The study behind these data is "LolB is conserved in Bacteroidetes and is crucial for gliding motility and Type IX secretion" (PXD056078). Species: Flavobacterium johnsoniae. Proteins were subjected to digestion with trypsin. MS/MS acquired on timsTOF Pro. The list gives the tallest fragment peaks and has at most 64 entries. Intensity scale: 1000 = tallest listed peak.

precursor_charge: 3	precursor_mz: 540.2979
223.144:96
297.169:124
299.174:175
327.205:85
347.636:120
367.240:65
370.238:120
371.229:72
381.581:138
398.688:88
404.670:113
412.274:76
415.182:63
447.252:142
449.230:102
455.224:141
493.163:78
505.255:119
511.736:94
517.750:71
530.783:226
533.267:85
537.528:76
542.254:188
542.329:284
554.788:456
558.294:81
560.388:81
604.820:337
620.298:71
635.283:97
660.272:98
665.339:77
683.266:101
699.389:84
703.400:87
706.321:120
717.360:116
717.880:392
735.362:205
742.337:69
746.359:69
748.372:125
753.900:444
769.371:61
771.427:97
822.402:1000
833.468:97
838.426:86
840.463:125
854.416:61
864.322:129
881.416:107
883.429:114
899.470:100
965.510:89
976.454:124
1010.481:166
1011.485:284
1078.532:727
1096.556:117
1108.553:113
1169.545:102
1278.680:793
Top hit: IAGVAVTK[Carbamidomethyl]SAGGTGGSTK
Est. probability: 0.40
Competing matches: another sequence or form [0.60]
Measured neutral mass: 1617.872 Da
Fragment assignments:
223.144:96 <?>
297.169:124 <?>
299.174:175 <?>
327.205:85 <int. GVAV>
347.636:120 <?>
367.240:65 <?>
370.238:120 <?>
371.229:72 <int. VAVT>
381.581:138 <?>
398.688:88 <?>
404.670:113 <?>
412.274:76 <?>
415.182:63 <?>
447.252:142 <?>
449.230:102 <y5>
455.224:141 <?>
493.163:78 <?>
505.255:119 <?>
511.736:94 <?>
517.750:71 <?>
530.783:226 <?>
533.267:85 <y6-NH3>
537.528:76 <?>
542.254:188 <?>
542.329:284 <?>
554.788:456 <y12(2+)>
558.294:81 <?>
560.388:81 <?>
604.820:337 <?>
620.298:71 <?>
635.283:97 <?>
660.272:98 <?>
665.339:77 <?>
683.266:101 <?>
699.389:84 <?>
703.400:87 <?>
706.321:120 <?>
717.360:116 <y9-H2O>
717.880:392 <y16(2+)>
735.362:205 <y9>
742.337:69 <?>
746.359:69 <?>
748.372:125 <?>
753.900:444 <?>
769.371:61 <?>
771.427:97 <?>
822.402:1000 <y10>
833.468:97 <?>
838.426:86 <?>
840.463:125 <?>
854.416:61 <?>
864.322:129 <?>
881.416:107 <?>
883.429:114 <?>
899.470:100 <?>
965.510:89 <?>
976.454:124 <?>
1010.481:166 <?>
1011.485:284 <?>
1078.532:727 <?>
1096.556:117 <?>
1108.553:113 <y12>
1169.545:102 <?>
1278.680:793 <y14>